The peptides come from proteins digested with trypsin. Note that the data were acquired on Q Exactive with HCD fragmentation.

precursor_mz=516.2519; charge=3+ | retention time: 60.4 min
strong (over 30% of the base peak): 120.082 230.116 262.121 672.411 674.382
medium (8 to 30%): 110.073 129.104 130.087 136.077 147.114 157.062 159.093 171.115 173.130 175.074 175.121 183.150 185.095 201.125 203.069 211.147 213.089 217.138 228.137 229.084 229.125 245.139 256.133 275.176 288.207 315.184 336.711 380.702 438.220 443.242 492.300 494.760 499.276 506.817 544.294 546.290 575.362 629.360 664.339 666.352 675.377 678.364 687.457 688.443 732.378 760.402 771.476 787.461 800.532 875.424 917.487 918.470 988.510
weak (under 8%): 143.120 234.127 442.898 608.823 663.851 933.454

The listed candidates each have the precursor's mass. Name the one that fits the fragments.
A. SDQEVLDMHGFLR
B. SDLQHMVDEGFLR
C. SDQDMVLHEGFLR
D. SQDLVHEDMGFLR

A, which is SDQEVLDMHGFLR. A count of matched b and y ions gives 14 for A, 4 for B, 5 for C and 4 for D.

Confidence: probable
Explained peaks:
120.082 immonium F
494.760 y8 2+
492.300 y4
175.121 y1
875.424 y7
110.073 immonium H
438.220 y7 2+
288.207 y2
629.360 y5
544.294 y9 2+
203.069 b2
315.184 y5 2+
175.074 a2
380.702 y6 2+
664.339 y11-NH3 2+
988.510 y8
760.402 y6
608.823 y10 2+
663.851 y11-H2O 2+